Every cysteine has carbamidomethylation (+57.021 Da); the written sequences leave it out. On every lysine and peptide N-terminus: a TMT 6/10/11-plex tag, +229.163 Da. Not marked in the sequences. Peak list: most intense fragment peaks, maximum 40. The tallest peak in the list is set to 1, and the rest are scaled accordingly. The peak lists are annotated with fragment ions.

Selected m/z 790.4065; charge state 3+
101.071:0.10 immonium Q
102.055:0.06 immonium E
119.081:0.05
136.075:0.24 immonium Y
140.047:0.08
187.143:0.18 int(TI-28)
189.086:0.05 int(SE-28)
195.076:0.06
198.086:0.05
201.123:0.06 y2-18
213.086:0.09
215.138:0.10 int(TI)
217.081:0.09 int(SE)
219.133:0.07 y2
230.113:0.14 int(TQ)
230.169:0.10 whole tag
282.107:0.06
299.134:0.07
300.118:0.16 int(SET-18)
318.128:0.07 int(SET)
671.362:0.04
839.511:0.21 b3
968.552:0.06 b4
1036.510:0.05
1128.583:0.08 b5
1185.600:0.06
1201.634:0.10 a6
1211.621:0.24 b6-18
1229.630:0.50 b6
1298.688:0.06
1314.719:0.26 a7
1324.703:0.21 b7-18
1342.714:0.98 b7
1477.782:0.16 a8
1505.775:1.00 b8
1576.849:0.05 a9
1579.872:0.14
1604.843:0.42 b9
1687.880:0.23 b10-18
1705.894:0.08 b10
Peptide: KHDECTIYVTQSETLS (prob. 99%)
Mods: only the fixed ones | Elemental formula: C96[13C]8H167N23[15N]2O35S | Calculated monoisotopic mass: 2368.1986 Da | Precursor error: -0.4 ppm | Intensity explained: 88% | Cleavages seen: 9 of 15 | Species: Nematostella vectensis | Specificity: one end was not made by the enzyme | Order not fixed by the main ion series: K1-D3, Q11-T14, L15-S16

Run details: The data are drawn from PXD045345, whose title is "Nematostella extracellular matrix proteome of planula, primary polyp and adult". Sample from Nematostella vectensis. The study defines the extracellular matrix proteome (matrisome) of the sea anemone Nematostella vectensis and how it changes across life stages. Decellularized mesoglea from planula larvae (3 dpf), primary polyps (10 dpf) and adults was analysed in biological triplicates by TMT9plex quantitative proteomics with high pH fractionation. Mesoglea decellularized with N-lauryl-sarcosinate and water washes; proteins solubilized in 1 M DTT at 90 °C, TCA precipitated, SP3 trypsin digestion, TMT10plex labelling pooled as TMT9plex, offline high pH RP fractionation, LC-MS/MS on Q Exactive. Sample conditions: material: decellularized mesoglea (extracellular matrix). The proteins underwent trypsin digestion. Mass spectrometer used: Q Exactive.